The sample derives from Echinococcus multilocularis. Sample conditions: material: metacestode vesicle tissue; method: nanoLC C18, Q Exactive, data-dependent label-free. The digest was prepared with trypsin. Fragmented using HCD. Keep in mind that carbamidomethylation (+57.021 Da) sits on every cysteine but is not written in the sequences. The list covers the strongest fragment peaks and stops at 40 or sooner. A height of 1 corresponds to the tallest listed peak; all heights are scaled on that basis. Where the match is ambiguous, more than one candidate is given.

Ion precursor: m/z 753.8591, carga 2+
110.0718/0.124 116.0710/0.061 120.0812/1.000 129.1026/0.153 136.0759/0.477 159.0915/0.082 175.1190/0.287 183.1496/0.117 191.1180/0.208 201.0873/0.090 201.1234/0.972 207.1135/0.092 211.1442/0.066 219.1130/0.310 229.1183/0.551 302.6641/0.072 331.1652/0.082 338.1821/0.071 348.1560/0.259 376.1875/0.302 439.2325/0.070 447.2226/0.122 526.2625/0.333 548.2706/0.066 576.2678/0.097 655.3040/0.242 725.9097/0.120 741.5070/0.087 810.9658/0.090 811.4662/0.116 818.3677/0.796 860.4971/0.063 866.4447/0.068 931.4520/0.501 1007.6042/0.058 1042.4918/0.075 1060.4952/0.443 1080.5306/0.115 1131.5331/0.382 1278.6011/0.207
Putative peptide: DIFAEIYESTYR (confident, 99%)
Formula: C69H99N15O23
Calculated monoisotopic mass: 1505.7038 Da
Precursor mass error: -0.1 ppm
Explained intensity: 83%
Bonds covered: 10 of 11
Neutral mass: 1505.704 Da
Residues the ladder does not order: D1-I2
Peak identities: immonium F (120.0812), immonium Y (136.0759), y1 (175.1190), internal FA-28 (191.1180), internal AE (201.0873), a2 (201.1234), internal FA (219.1130), b2 (229.1183), y2 (338.1821), internal FAE (348.1560), b3 (376.1875), y3 (439.2325), b4 (447.2226), y4 (526.2625), a5 (548.2706), b5 (576.2678), y5 (655.3040), y6 (818.3677), y7 (931.4520), y8-18 (1042.4918), y8 (1060.4952), y9 (1131.5331), y10 (1278.6011)